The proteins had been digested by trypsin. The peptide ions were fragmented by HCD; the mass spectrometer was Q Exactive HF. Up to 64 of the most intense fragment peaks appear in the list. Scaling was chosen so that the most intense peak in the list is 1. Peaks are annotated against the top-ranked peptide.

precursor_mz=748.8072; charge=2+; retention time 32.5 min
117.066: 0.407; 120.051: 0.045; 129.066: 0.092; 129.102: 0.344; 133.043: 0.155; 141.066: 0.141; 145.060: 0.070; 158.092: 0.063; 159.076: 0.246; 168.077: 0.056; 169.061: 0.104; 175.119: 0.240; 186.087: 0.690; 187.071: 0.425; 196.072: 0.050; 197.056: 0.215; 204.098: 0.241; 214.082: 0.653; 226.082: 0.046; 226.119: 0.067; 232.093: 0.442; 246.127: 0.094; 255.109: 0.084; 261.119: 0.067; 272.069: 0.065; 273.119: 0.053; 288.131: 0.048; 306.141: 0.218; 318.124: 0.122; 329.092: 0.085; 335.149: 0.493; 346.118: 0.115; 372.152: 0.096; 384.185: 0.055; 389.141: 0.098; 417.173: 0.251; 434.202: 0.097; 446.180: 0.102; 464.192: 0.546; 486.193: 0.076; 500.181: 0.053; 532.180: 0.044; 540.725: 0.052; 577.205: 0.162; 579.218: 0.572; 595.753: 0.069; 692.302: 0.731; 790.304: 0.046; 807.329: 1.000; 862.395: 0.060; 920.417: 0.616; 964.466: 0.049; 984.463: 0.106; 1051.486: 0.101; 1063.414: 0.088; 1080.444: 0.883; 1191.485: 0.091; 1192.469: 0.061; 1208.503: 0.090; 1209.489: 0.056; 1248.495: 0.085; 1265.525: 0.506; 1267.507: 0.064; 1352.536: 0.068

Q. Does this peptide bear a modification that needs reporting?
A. Yes, it is modified: carbamidomethylation on the N-terminus, carbamidomethylation on C5 and carbamidomethylation on C11.

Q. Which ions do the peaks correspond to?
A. 117.07 is a1; 133.04 is imm C(cam); 145.06 is b1; 158.09 is y1-NH3; 175.12 is y1; 186.09 is int(GQ); 204.10 is a2; 214.08 is b2-H2O; 232.09 is b2; 255.11 is int(SGQ-H2O); 261.12 is a3; 273.12 is int(SGQ); 318.12 is y2-NH3; 335.15 is y2; 346.12 is int(GQC[+57.0215]); 417.17 is b4; 446.18 is y3-H2O; 464.19 is y3; 540.73 is y8++; 577.21 is b5; 579.22 is y4; 595.75 is y9-H2O++; 692.30 is y5; 790.30 is y6-NH3; 807.33 is y6; 920.42 is y7; 1063.41 is y8-NH3; 1080.44 is y8; 1191.49 is y9-NH3; 1208.50 is y9; 1248.50 is y10-NH3; 1265.53 is y10

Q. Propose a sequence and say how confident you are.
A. [+57.0215]-SSGQC[+57.0215]LDIDEC[+57.0215]R
Conf.: 90%

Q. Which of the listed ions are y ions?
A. y1, y2, y3, y4, y5, y6, y7, y8, y9 and y10.

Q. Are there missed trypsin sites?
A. No missed cleavages.